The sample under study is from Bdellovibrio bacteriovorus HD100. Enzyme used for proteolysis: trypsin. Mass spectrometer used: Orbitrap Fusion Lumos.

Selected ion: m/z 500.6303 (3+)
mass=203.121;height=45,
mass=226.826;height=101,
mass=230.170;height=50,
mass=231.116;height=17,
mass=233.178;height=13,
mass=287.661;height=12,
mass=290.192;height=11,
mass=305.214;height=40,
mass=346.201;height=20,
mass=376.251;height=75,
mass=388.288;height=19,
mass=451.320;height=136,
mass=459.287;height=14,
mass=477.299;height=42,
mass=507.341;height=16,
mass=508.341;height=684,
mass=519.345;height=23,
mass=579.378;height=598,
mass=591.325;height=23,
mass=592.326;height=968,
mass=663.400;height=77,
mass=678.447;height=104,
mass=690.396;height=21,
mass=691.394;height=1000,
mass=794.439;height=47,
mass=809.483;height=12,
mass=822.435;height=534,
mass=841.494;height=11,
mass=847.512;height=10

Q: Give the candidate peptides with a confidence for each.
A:
  [TMTpro]-ATDVMVAGK[TMTpro] - 99%

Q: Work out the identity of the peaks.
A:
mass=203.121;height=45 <internal-VM-CO>,
mass=226.826;height=101 <none>,
mass=230.170;height=50 <none>,
mass=231.116;height=17 <internal-VM>,
mass=233.178;height=13 <none>,
mass=287.661;height=12 <none>,
mass=290.192;height=11 <y3++>,
mass=305.214;height=40 <intact tag>,
mass=346.201;height=20 <none>,
mass=376.251;height=75 <b1>,
mass=388.288;height=19 <none>,
mass=451.320;height=136 <y1>,
mass=459.287;height=14 <b2-H2O>,
mass=477.299;height=42 <b2>,
mass=507.341;height=16 <none>,
mass=508.341;height=684 <y2>,
mass=519.345;height=23 <none>,
mass=579.378;height=598 <y3>,
mass=591.325;height=23 <none>,
mass=592.326;height=968 <b3>,
mass=663.400;height=77 <a4>,
mass=678.447;height=104 <y4>,
mass=690.396;height=21 <none>,
mass=691.394;height=1000 <b4>,
mass=794.439;height=47 <a5>,
mass=809.483;height=12 <y5>,
mass=822.435;height=534 <b5>,
mass=841.494;height=11 <none>,
mass=847.512;height=10 <none>

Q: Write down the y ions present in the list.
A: y1, y2, y3, y4 and y5.

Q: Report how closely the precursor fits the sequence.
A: Compared with the calculated m/z (500.6298), the error amounts to +1.1 ppm.